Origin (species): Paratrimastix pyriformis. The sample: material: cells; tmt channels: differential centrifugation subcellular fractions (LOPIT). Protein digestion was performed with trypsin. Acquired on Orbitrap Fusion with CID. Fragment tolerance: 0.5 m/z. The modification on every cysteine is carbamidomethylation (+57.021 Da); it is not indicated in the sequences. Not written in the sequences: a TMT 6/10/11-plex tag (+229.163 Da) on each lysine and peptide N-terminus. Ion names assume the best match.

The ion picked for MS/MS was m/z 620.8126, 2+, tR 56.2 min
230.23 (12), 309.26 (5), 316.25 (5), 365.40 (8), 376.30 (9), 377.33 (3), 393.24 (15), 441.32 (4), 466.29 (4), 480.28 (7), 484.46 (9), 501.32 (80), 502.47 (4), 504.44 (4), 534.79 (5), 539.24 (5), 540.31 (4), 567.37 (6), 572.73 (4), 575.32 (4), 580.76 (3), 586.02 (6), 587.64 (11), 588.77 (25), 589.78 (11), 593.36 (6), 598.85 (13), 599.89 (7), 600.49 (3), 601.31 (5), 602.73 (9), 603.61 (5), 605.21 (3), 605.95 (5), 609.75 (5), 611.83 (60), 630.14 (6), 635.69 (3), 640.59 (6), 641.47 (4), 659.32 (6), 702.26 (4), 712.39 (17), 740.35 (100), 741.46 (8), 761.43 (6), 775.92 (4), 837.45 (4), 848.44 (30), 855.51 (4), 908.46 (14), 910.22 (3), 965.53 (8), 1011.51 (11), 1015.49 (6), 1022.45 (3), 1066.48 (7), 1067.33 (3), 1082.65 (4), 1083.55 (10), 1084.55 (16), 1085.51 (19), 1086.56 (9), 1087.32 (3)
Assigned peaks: {"y5": 501.32, "y7": 761.43, "y8": 848.44, "b1": 393.24, "b2": 480.28, "b4": 740.35, "b5": 837.45, "b6": 908.46, "b7": 965.53, "b8": 1066.48, "b3-H2O": 593.36, "a1": 365.40, "a4": 712.39, "p-H2O++": 611.83, "y5 isotope": 502.47, "b4 isotope": 741.46, "b8 isotope": 1067.33}
Assignment: YSMEPAGTR
Confidence in the match: secure, 99%
Alternative assignments: none found
PTMs: only the fixed ones | Molecular formula: C50[13C]4H86N13[15N]O17S | Error: -1.1 ppm | Cleavages seen: 7 of 8